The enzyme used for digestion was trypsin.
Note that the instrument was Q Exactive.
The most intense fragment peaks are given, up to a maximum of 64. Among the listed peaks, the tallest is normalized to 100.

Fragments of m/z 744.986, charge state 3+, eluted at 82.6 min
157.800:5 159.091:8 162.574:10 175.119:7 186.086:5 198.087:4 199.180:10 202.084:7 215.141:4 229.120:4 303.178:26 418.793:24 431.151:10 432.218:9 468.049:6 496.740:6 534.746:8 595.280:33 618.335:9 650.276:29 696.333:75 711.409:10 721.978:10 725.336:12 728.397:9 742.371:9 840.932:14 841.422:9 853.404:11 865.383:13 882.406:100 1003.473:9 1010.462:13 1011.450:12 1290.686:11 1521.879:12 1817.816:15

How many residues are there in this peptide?
18 residues.

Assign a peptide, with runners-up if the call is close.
{"SNNDLEDSYGQQWTYEQR": "confident, 99%"}

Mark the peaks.
175.119 is y1, 303.178 is y2, 432.218 is y3, 595.280 is y4, 696.333 is y5, 882.406 is y6, 1010.462 is y7, 202.084 is b2, 431.151 is b4, 865.383 is y6-NH3, 496.740 is y7-H2O++, 186.086 is int(GQ), 229.120 is int(DL), 159.091 is immonium W

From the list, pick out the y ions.
y1, y2, y3, y4, y5, y6 and y7.

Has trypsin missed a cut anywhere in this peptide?
No missed cleavages.

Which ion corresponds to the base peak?
The ion at m/z 882.406 is y6, corresponding to the last 6 residues (WTYEQR), charge 1+.

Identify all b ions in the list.
b2 and b4.